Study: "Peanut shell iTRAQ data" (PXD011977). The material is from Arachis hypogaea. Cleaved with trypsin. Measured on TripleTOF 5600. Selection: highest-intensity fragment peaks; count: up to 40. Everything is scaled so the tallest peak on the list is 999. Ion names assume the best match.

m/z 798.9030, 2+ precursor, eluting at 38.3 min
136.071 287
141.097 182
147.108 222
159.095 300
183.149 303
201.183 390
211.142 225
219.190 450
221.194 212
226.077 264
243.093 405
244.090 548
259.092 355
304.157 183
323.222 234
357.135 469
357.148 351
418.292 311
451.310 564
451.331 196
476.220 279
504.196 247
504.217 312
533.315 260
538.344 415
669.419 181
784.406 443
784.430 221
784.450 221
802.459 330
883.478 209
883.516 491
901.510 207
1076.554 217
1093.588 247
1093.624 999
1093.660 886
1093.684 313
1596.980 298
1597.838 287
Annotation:
ion	m/z
b2	243.093
b3	357.135
y1	451.310
b4	504.196
y2	538.344
y4	784.406
y5	883.478
y7	1093.624
Matches:
* [Acetyl]-AENFPIVDMSK[iTRAQ8plex] 99%
Intensity explained: 28%; Protein: aminocyclopropanecarboxylate oxidase (Ahy_B04g069523, A0A444ZCW7)